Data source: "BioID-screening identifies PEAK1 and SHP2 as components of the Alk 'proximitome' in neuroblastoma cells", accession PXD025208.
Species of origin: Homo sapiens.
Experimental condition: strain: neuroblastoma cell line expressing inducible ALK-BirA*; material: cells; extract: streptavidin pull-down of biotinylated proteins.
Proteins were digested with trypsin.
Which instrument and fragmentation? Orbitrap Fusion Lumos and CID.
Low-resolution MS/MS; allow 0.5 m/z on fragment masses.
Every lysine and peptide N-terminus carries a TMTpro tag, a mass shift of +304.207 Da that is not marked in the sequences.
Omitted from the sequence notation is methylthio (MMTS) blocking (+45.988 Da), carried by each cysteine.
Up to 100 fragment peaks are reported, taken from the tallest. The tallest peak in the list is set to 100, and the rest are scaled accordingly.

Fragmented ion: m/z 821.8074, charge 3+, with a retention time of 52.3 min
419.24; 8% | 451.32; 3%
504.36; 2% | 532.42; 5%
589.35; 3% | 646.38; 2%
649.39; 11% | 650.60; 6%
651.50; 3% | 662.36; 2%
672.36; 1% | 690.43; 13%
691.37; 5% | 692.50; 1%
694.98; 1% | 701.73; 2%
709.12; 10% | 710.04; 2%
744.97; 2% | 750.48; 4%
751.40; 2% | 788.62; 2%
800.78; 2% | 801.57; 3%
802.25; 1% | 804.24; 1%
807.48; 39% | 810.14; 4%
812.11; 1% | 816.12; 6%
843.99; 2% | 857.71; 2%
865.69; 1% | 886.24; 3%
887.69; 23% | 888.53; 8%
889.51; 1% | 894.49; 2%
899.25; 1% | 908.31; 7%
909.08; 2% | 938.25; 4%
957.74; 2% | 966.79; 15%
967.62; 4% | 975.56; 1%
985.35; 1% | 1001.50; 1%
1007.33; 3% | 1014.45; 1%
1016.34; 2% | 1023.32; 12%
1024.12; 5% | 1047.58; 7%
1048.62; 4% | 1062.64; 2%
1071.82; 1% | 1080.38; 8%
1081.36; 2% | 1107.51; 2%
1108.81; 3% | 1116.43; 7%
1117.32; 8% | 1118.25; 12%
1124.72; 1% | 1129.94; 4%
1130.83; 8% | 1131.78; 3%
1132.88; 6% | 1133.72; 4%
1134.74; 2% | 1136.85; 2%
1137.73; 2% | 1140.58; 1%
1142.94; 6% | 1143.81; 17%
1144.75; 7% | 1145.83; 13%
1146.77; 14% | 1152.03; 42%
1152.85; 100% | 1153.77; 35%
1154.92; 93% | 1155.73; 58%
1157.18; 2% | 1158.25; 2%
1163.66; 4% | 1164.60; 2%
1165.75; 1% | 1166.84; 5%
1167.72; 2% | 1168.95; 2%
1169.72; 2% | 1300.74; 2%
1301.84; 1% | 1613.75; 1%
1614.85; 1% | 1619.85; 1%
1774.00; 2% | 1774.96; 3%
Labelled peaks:
| m/z | ion |
|---|---|
| 451.32 | y1 +K |
| 649.39 | y3 +PT |
| 750.48 | y4 +T |
| 1047.58 | y7 +PSI |
| 1300.74 | y9 +PR |
| 788.62 | y12²⁺ +SST |
| 1774.00 | y14 +PT |
| 887.69 | y14²⁺ |
| 938.25 | y15²⁺ +T |
| 966.79 | y16²⁺ +G |
| 1023.32 | y17²⁺ +L |
| 419.24 | b1 +N |
| 532.42 | b2 +L |
| 589.35 | b3 +G |
| 690.43 | b4 +T |
| 888.53 | b6 +PT |
| 1163.66 | b9 +SST |
| 709.12 | b11²⁺ +PR |
| 857.71 | b14²⁺ +PSI |
| 504.36 | a2 |
| 691.37 | b4 M+1 |
| 751.40 | y4 M+1 |
| 889.51 | b6 M+1 |
| 1048.62 | y7 M+1 |
| 1164.60 | b9 M+1 |
| 1301.84 | y9 M+1 |
| 1774.96 | y14 M+1 |
Top candidate: NLGTPTSSTPRPSITPTK (confidence 0.99)
Formula: C95[13C]14H185N25[15N]4O34
Error: +0.6 ppm
Organism: Homo sapiens
Precursor neutral mass: 2462.400 Da
Residues whose order the peaks leave open: P5-T6, S7-T9, P10-R11, P12-I14, P16-T17